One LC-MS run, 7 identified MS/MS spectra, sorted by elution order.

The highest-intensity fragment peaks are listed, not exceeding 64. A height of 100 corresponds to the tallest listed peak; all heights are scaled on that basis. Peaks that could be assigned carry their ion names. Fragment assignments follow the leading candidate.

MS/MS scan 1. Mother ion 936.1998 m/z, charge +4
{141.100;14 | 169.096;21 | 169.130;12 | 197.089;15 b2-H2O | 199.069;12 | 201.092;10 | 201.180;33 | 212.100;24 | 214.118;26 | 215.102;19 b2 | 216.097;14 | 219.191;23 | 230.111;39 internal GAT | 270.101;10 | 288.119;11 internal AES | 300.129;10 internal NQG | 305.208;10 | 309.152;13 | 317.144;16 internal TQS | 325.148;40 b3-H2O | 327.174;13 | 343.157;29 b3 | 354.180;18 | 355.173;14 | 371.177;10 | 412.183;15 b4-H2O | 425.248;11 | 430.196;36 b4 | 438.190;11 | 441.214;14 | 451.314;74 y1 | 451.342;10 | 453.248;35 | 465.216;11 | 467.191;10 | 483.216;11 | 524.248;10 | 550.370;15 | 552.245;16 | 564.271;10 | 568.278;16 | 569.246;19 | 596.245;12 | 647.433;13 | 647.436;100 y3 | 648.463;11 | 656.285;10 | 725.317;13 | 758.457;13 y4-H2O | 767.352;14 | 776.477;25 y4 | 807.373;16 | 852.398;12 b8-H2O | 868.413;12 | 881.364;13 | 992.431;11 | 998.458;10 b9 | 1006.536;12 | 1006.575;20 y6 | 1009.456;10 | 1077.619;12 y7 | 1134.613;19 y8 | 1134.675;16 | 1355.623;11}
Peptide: [+42.0106]-ATQSPTQNQNQGAESAEPAANVDQQGATEEPVK[+304.2054] (confidence 0.90)

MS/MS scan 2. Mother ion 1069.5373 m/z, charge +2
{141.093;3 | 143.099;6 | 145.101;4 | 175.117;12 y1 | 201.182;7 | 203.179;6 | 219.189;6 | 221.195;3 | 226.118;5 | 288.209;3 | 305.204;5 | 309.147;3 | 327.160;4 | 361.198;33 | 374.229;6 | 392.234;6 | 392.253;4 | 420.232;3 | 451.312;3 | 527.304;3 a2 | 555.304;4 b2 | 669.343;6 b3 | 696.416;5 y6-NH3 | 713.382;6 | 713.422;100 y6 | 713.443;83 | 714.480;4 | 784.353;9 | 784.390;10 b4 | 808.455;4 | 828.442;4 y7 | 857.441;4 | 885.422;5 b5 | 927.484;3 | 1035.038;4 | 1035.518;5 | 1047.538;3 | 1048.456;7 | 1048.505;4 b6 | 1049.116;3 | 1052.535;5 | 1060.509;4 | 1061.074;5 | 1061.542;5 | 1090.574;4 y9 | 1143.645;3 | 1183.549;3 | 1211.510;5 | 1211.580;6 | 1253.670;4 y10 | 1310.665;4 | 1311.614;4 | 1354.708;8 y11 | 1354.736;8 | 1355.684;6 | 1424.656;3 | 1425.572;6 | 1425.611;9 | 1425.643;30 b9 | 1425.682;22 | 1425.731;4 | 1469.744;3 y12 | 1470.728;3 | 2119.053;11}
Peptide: [+304.2054]-SYNDTYYVDPQTVLR (confidence 0.99)

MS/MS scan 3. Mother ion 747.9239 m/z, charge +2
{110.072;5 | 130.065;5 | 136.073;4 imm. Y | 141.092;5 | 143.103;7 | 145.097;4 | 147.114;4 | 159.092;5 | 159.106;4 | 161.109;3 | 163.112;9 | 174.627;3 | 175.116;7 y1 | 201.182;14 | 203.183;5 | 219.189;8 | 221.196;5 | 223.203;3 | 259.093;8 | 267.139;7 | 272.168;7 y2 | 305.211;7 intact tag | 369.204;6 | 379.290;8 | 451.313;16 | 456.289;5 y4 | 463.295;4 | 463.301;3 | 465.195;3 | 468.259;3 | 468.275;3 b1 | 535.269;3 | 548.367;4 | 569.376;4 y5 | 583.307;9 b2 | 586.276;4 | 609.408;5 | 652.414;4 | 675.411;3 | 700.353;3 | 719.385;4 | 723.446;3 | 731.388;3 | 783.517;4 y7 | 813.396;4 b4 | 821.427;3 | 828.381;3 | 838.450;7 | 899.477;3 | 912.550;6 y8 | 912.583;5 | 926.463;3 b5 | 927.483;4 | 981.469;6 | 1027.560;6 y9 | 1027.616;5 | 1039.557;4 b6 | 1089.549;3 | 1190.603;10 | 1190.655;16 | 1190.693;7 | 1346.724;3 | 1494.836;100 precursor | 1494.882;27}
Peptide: [+304.2054]-YDETILAIPR (confidence 0.90)

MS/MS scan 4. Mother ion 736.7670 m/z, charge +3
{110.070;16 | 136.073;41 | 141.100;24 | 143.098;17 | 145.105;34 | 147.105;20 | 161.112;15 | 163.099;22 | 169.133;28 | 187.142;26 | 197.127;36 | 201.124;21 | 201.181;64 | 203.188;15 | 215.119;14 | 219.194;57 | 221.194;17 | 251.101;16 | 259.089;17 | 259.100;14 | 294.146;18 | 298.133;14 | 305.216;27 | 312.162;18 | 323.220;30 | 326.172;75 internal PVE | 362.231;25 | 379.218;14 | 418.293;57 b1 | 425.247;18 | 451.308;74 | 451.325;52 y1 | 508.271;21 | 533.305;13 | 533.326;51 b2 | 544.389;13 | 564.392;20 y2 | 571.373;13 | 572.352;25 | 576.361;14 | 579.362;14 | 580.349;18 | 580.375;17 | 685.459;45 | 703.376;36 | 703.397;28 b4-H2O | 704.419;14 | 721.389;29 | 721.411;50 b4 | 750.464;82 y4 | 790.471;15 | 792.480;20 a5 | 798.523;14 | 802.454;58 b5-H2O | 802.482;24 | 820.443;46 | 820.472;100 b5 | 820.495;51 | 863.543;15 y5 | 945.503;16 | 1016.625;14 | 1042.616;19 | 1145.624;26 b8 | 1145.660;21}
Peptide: [+304.2054]-IDTSVPVEVTIGELK[+304.2054] (confidence 0.99)

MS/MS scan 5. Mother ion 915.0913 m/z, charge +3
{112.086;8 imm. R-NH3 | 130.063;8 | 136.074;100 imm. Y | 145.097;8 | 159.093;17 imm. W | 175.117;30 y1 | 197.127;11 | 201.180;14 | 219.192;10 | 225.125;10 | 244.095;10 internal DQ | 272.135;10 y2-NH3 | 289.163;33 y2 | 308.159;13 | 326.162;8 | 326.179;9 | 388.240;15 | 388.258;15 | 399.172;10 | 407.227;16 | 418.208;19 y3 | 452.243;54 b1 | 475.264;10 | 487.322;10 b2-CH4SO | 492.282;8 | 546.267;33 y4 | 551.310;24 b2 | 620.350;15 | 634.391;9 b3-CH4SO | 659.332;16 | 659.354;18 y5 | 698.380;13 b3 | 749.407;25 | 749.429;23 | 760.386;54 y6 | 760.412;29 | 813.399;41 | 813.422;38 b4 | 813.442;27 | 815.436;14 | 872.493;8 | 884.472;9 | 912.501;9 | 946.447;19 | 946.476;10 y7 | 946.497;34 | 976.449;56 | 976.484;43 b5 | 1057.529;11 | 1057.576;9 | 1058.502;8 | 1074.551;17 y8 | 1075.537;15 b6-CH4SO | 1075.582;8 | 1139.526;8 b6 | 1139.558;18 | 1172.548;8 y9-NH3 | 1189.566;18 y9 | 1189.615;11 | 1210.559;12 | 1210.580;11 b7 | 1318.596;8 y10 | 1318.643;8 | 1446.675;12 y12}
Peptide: [+304.2054]-M[+15.9949]VFDYYASGAEDQWTLQENR (confidence 0.99)

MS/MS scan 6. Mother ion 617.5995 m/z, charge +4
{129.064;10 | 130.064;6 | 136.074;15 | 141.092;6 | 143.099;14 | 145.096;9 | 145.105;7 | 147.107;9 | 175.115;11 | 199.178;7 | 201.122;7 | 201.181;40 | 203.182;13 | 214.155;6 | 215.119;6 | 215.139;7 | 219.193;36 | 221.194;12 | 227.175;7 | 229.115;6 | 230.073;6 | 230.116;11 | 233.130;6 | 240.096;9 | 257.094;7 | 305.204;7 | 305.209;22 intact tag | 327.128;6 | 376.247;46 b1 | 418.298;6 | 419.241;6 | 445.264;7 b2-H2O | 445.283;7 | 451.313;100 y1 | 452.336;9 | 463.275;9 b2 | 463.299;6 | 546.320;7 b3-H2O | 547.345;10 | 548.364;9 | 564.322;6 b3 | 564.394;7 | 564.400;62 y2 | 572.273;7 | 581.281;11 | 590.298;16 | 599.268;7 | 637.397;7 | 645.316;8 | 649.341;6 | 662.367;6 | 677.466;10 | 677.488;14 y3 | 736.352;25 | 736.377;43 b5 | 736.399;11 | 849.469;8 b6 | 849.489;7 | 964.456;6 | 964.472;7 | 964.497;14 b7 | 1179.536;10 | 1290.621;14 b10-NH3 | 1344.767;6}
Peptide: [+304.2054]-ASTGDLDNTQIIEQILK[+304.2054] (confidence 0.99)

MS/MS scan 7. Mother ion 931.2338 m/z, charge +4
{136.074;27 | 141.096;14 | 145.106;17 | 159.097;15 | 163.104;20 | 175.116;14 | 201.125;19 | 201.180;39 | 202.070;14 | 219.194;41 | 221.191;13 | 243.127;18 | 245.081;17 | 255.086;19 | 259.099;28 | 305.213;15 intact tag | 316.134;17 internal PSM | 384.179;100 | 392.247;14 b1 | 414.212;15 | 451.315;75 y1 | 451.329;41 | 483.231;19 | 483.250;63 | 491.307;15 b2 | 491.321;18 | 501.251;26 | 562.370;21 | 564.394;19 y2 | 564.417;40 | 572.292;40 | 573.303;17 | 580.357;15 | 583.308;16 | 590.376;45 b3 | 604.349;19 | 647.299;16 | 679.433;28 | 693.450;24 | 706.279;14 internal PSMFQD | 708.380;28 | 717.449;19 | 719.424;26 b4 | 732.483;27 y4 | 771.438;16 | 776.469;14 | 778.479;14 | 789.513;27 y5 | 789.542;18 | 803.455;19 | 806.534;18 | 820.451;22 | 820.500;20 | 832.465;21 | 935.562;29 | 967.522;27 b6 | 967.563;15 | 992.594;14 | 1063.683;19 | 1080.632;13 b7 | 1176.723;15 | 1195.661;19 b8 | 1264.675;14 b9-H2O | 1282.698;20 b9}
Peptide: [+304.2054]-SVVETFLDSLPSMFQDNANVESAFGPALK[+304.2054] (confidence 0.90)

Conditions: Source species: Arachis hypogaea. Proteomic identification and quantitation of peanut shells under different treatment conditions. Samples were iTRAQ-labelled, pooled into two multiplexed sets, and each set was separated into high-pH reversed-phase fractions analysed by LC-MS/MS. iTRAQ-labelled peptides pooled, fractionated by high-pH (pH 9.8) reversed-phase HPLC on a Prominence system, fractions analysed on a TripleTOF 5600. Experimental condition: run type: fraction series; material: shell; extract: high-pH reversed-phase peptide fraction; itraq channels: mixed treatment conditions. The sample was digested using trypsin. Source instrument: TripleTOF 5600.